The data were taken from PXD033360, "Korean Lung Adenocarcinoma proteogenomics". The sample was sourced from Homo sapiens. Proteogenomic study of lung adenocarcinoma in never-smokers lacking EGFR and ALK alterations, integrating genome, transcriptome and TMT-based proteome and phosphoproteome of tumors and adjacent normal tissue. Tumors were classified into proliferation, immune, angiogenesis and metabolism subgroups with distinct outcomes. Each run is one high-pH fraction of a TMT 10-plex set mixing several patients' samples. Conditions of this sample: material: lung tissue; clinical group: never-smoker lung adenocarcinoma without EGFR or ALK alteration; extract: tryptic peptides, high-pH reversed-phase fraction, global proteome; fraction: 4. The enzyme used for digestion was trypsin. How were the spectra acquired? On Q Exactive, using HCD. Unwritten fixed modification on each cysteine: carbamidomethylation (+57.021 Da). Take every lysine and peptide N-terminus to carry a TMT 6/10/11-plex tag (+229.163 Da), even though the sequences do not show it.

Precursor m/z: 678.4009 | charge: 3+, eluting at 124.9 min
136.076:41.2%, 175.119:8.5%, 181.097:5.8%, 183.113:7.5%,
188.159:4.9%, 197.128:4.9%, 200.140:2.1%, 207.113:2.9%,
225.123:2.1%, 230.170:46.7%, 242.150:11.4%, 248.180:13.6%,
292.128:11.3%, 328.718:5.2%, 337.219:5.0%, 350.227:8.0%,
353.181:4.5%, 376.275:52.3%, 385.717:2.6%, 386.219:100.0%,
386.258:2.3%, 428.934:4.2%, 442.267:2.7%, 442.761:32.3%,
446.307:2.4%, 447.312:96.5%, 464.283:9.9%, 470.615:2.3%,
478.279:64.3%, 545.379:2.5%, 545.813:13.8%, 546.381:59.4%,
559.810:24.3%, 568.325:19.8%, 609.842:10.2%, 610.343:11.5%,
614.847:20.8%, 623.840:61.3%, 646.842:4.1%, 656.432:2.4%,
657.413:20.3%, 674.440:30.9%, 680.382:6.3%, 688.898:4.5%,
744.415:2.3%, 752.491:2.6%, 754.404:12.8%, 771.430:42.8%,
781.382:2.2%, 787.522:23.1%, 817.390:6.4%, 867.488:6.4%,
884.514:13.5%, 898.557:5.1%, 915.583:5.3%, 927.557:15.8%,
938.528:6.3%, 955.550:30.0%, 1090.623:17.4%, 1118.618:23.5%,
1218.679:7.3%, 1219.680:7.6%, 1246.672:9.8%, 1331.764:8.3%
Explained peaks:
376.275	y1 +K
447.312	y2 +A
546.381	y3 +V
674.440	y4 +Q
787.522	y5 +L
915.583	y6 +Q
771.430	b5
386.219	b5²⁺
884.514	b6 +L
442.761	b6²⁺
955.550	b7 +A
478.279	b7²⁺
1118.618	b8 +Y
559.810	b8²⁺
1246.672	b9 +Q
623.840	b9²⁺
680.382	b10²⁺ +L
744.415	b11²⁺ +Q
656.432	y4-H2O
657.413	y4-NH3
898.557	y6-NH3
754.404	b5-NH3
867.488	b6-NH3
938.528	b7-NH3
927.557	a7
1090.623	a8
1218.679	a9
242.150	int QL
292.128	int YQ
136.076	Y immonium
230.170	whole tag
1219.680	a9+i
Peptide call: RAQADLAYQLQVAK, 99%
Modified residues: only the fixed ones
Calculated monoisotopic mass: 2032.1835 Da
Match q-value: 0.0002
Protein: Flotillin-1 (FLOT1, O75955)
Protein's organism: Homo sapiens
Neutral mass: 2032.181 Da
Stretches of unproven order: R1-D5